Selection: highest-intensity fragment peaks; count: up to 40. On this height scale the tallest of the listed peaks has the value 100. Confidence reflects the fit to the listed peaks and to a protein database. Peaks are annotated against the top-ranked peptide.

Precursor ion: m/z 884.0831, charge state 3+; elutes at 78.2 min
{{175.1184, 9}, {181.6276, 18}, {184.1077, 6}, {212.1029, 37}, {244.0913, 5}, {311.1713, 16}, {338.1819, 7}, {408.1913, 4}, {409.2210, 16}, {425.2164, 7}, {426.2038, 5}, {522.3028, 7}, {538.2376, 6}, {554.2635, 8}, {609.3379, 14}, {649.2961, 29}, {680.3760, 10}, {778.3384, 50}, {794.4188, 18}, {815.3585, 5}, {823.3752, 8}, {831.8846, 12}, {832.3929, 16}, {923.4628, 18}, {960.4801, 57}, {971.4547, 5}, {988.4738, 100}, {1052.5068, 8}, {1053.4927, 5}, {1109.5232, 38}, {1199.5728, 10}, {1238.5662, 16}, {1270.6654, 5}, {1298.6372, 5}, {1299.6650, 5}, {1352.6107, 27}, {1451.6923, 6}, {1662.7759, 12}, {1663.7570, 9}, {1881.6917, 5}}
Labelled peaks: 175.1184 y1, 184.1077 PN-CO internal, 212.1029 PN internal, 244.0913 NE internal, 311.1713 PNV internal, 338.1819 y2, 409.2210 y3, 425.2164 PNVN internal, 522.3028 y4, 609.3379 y5, 649.2961 b5, 680.3760 y6, 778.3384 b6, 794.4188 y7, 823.3752 y15-NH3++, 831.8846 y15++, 832.3929 y15++ 13C, 923.4628 y8, 960.4801 a8, 971.4547 b8-NH3, 988.4738 b8, 1052.5068 y9, 1109.5232 y10, 1199.5728 b10, 1238.5662 y11, 1298.6372 b11, 1352.6107 y12, 1451.6923 y13, 1662.7759 y15
Ranked matches:
- RETFDEPIPNVNEGEENASIAYR, probability 0.99
Calculated monoisotopic mass: 2649.2307 Da; Share of listed intensity explained: 88%; Backbone bonds with an ion: 16 of 22; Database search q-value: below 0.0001; Measured neutral mass: 2649.227 Da; Residues whose order the peaks leave open: R1-D5, P7-I8, P9-N10

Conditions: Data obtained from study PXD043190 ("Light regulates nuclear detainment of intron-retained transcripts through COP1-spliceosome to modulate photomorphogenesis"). Origin (species): Arabidopsis thaliana. Sample conditions: genotype: DCS2 overexpression (YFP tag); treatment: immunoprecipitation bait DCS2 (YFP tag). Digestion was done with trypsin. Instrument: Orbitrap Fusion (fragmentation by HCD).